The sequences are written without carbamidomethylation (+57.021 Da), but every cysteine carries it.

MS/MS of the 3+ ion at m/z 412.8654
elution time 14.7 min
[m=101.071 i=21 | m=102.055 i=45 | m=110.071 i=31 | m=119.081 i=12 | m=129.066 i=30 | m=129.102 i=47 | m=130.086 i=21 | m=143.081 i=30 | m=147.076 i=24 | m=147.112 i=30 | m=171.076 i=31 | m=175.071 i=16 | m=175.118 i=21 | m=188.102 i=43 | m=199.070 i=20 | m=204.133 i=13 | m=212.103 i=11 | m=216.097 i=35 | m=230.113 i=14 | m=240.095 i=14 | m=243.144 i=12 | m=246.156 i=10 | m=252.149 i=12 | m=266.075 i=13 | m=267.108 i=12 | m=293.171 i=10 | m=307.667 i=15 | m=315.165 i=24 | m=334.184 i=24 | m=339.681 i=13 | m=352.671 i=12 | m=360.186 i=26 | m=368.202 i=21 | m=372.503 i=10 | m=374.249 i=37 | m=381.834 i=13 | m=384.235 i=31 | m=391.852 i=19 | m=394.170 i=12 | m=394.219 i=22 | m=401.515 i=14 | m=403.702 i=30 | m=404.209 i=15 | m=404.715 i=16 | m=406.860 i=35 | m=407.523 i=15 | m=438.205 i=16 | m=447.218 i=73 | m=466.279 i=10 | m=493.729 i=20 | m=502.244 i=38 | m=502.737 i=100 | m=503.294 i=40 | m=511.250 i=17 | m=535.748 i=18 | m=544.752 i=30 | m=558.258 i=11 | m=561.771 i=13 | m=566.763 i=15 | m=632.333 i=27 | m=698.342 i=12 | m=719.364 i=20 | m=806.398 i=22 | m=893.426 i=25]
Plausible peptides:
#1 NTQSSSEEARK (0.99)
PTMs: none
Share of listed intensity explained: 58%
Cleavages seen: 9 of 10
Source protein: NBAS subunit of NRZ tethering complex (NBAS, A2RRP1)
Order not fixed by the main ion series: A9-R10
Annotated peaks: 101.071 (immonium Q) | 102.055 (immonium E) | 129.102 (y1-H2O) | 130.086 (y1-NH3) | 147.076 (internal SS-CO) | 147.112 (y1) | 175.071 (internal SS) | 188.102 (a2) | 199.070 (b2-NH3) | 212.103 (internal TQ-H2O) | 216.097 (b2) | 230.113 (internal TQ) | 243.144 (y4-H2O^2) | 252.149 (y4^2) | 307.667 (y5-H2O^2) | 360.186 (y6^2) | 374.249 (y3) | 403.702 (y7^2) | 406.860 (prec-H2O^3) | 447.218 (y8^2) | 502.244 (y9-H2O^2) | 502.737 (y9-NH3^2) | 503.294 (y4) | 511.250 (y9^2) | 561.771 (y10^2) | 632.333 (y5) | 719.364 (y6) | 806.398 (y7) | 893.426 (y8)

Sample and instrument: The sample is from Homo sapiens. Experimental condition: material: primary fallopian tube epithelial cells. The proteins were cleaved with trypsin. Precursor fragmentation: HCD.